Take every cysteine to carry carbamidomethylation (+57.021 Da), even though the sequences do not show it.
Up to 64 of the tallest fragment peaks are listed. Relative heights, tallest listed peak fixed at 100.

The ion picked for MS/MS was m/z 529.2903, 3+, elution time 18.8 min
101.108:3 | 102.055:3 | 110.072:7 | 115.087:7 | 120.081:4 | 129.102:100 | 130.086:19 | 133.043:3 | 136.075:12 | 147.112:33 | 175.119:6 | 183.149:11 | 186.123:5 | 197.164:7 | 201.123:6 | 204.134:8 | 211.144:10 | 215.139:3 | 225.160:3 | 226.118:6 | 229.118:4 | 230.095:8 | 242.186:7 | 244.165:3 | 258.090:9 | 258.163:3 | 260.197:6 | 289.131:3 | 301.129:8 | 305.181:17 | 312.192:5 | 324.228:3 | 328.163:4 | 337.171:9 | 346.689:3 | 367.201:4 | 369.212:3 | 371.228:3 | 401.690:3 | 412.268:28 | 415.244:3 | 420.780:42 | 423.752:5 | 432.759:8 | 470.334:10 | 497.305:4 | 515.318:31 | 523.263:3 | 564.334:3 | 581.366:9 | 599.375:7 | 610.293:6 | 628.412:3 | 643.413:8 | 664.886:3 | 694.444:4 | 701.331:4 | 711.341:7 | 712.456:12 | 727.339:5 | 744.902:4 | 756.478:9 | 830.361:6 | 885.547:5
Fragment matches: 147.112 (y1 +K), 204.134 (y2 +G), 305.181 (y3 +T), 515.318 (y5 +PI), 258.163 (y5++), 643.413 (y6 +K), 664.886 (y12++), 744.902 (y13++ +C), 258.090 (b2 +PC), 701.331 (b6), 129.102 (y1-H2O), 130.086 (y1-NH3), 186.123 (y2-H2O), 201.123 (y4-NH3++), 497.305 (y5-H2O), 230.095 (a2), 312.192 (internal-PIT), 369.212 (internal-PITG), 371.228 (internal-EIK), 101.108 (imm. K), 102.055 (imm. E), 133.043 (imm. C(cam))
Interpretation: PCKDTVEIKPITGK (firm)
PTMs: only the fixed ones | Formula: C69H120N18O22S | Precursor error: -3.4 ppm | Share of listed intensity explained: 48% | Organism: Salmo salar | Precursor neutral mass: 1584.849 Da | Peptide ends: one end was not made by the enzyme | Order taken from the database: K3-V6, E7-I8, P10-I11

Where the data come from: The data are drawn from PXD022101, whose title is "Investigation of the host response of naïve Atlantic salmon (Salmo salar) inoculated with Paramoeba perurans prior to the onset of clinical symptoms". Material from Salmo salar was analysed. Experimental condition: material: blood serum. Cleaved with trypsin. Peptides were fragmented with HCD and the spectra were recorded on Q Exactive.